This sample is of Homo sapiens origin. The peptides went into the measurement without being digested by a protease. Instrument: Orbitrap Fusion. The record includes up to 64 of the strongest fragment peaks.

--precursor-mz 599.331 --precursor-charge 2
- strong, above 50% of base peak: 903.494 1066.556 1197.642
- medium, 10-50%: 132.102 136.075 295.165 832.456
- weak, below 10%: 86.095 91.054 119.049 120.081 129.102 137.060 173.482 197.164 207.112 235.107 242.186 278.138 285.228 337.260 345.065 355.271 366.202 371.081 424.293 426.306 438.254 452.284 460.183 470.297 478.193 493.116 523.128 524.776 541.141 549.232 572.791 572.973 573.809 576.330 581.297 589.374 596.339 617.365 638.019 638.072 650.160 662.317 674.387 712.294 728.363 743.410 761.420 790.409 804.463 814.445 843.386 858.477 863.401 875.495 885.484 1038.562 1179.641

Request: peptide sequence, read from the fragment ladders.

Precursor: m/z 599.331; charge: 2+; neutral mass: 1196.647 Da.

y series read C-terminus first; origin at water plus a proton (19.018):
y1 132.102: +113.084 = L/I
y2 295.165: +163.063 = Y
y3 366.202: +71.037 = A
y? 581.297: +215.095 = a gap that fits N + T, or Q + S (order open)
y? 728.363: +147.066 = F
y? 843.386: +115.023 = D
Difference between MH+ and the last y ion: 354.27 = an unresolved gap

b series | from N-terminus | start H+ (1.007):
b2 242.186: +241.179 = a gap that fits K + L/I (order open)
b3 355.271: +113.085 = L/I
b4 470.297: +115.026 = D
b5 617.365: +147.068 = F
b6 674.387: +57.022 = G
b7 761.420: +87.033 = S
b8 832.456: +71.036 = A
b9 903.494: +71.038 = A
b10 1066.556: +163.062 = Y
Last b -> MH+ - H2O (whole peptide): 113.09 = L/I

Combined: <241.179>LDFGSAAYL. These steps give only the mass of each gap. Each L may be isoleucine.

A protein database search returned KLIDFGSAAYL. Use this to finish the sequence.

241.179 = KL (calculated 241.179)
Its calculated mass is 1196.644 Da, and the precursor gives 1196.647.

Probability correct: 99%
Explained peaks: imm. L/I = 86.10 | imm. F = 120.08 | y1 = 132.10 | imm. Y = 136.08 | int. AY-CO = 207.11 | int. AY = 235.11 | b2 = 242.19 | y2 = 295.17 | b3-H2O = 337.26 | b3 = 355.27 | y3 = 366.20 | b4-H2O = 452.28 | b4 = 470.30 | b10-H2O++ = 524.78 | y6 = 581.30 | a5 = 589.37 | b5 = 617.37 | b6 = 674.39 | y7 = 728.36 | b7-H2O = 743.41 | b7 = 761.42 | a8 = 804.46 | b8-H2O = 814.45 | b8 = 832.46 | y8 = 843.39 | a9 = 875.50 | b9-H2O = 885.48 | b9 = 903.49 | a10 = 1038.56 | b10 = 1066.56